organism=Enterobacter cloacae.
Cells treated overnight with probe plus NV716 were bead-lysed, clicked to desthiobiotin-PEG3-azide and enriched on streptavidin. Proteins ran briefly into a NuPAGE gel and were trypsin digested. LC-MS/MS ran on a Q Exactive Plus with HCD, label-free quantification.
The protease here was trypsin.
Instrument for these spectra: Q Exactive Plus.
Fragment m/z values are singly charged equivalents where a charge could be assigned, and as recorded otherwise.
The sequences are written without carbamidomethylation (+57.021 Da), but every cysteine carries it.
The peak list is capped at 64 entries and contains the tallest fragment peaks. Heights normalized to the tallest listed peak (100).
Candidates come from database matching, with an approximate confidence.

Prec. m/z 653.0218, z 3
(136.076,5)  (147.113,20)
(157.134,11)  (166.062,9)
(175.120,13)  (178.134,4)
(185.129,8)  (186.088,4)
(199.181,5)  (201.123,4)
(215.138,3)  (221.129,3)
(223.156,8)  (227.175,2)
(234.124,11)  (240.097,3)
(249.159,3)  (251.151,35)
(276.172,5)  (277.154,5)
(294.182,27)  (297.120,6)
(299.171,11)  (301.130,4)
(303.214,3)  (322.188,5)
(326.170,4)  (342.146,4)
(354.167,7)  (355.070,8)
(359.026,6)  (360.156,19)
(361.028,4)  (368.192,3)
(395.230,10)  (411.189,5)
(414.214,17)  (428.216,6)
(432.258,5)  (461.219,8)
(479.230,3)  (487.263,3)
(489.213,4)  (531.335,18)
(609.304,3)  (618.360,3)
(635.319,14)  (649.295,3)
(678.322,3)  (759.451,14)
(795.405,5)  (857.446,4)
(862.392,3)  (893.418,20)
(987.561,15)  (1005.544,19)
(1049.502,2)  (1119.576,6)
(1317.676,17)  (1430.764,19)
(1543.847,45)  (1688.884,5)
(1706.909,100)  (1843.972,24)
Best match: LHYLLSQDLDIDSIRR
Conf.: 99%
Close rivals: n/a
Chemical formula: C86H141N25O27 | Precursor mass error: +0.4 ppm | Matched intensity: 53% | Bond coverage: 9 of 15 | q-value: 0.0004 | From protein: L-asparaginase 1 (TUM16652_01430, A0ABD0BNK3) | Measured neutral mass: 1956.044 Da | Residues the ladder does not order: S6-D8, L9-D10, I11-D12, S13-R15
Fragment annotation:
- 136.076: Imm-Y
- 175.120: y1
- 199.181: int LL-CO
- 201.123: int LS
- 223.156: a2
- 227.175: int LL
- 249.159: int YL-CO
- 251.151: b2
- 277.154: int YL
- 301.130: int HY
- 414.214: b3
- 531.335: y4
- 759.451: y6
- 857.446: y7-NH3
- 987.561: y8
- 1317.676: y11
- 1430.764: y12
- 1543.847: y13
- 1706.909: y14
- 1843.972: y15